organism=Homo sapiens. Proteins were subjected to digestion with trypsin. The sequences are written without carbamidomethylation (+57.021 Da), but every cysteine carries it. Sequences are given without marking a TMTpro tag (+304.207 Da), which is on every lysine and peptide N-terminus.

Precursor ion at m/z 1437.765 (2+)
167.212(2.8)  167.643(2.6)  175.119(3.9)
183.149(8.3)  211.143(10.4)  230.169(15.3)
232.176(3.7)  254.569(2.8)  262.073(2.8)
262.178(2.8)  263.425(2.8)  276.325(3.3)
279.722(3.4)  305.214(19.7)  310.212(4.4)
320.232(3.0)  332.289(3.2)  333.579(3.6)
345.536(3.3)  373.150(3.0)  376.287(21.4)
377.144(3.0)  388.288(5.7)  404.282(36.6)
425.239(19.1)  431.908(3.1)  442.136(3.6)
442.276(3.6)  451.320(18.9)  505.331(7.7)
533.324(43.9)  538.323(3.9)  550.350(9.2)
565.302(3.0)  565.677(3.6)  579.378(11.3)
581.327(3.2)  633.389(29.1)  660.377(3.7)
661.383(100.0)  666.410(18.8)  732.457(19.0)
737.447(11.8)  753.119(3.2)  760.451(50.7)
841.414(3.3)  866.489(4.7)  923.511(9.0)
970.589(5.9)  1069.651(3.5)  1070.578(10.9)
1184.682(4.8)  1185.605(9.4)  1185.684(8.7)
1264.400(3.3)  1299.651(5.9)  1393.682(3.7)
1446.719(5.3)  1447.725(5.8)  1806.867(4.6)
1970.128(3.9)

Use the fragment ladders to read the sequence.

Precursor: m/z 1437.765; charge: 2+; neutral mass: 2873.515 Da.

y ladder as read from the C-terminus, with water plus a proton (19.018) as the base:
y1 451.320: +432.302 = K(+304.21)
y2 579.378: +128.058 = Q
y3 666.410: +87.032 = S
y4 737.447: +71.037 = A
y5 866.489: +129.042 = E
y6 923.511: +57.022 = G
y7 1070.578: +147.067 = F
y8 1185.605: +115.027 = D
y9 1299.651: +114.046 = N
y10 1446.719: +147.068 = F
From: last y ion; to: whole peptide (MH+); difference: 1427.80 = a gap that this step does not resolve

Stepping through the b ions from the N-terminus, beginning from a proton (1.007):
b1 404.282: +403.275 = V with the terminal +304.21
b2 533.324: +129.042 = E
b3 661.383: +128.059 = Q
b4 760.451: +99.068 = V
b6 970.589: +210.138 = a gap that may be L/I + P (this step gives no order)
b7 1069.651: +99.062 = V
b8 1184.682: +115.031 = D

The complement of y 1446.719 lies 244.13 from b 1184.682: a gap that may be F + P, or L/I + M (this step gives no order)

Result: VEQV(210.138 Da)VD(244.13 Da)FNDFGEASQK, incomplete where a mass is shown.

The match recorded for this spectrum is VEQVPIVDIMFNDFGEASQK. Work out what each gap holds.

PI weighs 210.137, for the gap of 210.138.
IM weighs 244.125, for the gap of 244.13.
Calculated mass 2873.513 Da; observed 2873.515 Da.

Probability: 99%
Fragment annotation:
451.320	y1
579.378	y2
666.410	y3
737.447	y4
866.489	y5
923.511	y6
1070.578	y7
1185.605	y8
1299.651	y9
1446.719	y10
404.282	b1
533.324	b2
661.383	b3
760.451	b4
970.589	b6
1069.651	b7
1184.682	b8
376.287	a1
505.331	a2
633.389	a3
732.457	a4
183.149	int(PI-CO)
211.143	int(PI)
310.212	int(VPI)
377.144	int(FND)
425.239	int(PIVD)
538.323	int(PIVDI)
305.214	intact tag
1447.725	y10 13C